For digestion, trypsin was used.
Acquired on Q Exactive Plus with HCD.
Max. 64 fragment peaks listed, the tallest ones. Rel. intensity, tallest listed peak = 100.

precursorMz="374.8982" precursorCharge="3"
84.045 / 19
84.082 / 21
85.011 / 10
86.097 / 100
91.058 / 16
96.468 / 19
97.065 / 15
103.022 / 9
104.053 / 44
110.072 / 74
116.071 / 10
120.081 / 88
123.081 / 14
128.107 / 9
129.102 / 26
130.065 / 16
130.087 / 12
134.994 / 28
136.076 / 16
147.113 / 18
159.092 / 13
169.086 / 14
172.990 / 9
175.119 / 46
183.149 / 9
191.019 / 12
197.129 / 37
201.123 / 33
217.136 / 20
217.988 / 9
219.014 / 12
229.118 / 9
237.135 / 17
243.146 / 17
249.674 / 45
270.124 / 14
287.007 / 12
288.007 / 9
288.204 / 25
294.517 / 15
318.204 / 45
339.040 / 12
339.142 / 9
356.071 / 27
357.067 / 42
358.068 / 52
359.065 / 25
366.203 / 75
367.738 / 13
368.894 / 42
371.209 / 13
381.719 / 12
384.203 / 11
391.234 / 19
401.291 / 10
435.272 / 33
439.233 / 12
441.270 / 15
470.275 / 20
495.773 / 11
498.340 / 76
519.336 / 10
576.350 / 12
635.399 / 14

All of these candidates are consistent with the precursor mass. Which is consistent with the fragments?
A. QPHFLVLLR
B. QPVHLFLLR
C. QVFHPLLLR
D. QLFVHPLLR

D

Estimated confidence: very strong
Fragment annotation: 175.12 (y(1)) | 288.20 (y(2)) | 401.29 (y(3)) | 498.34 (y(4)) | 249.67 (y(4)²⁺) | 635.40 (y(5)) | 318.20 (y(5)²⁺) | 367.74 (y(6)²⁺) | 441.27 (y(7)²⁺) | 294.52 (y(7)³⁺) | 371.21 (b(3)-H2O) | 470.28 (b(4)-H2O) | 368.89 (precursor-H2O³⁺) | 237.14 (internal VH) | 384.20 (internal FVH) | 84.05 (immonium Q-NH3) | 86.10 (immonium L/I) | 110.07 (immonium H) | 120.08 (immonium F)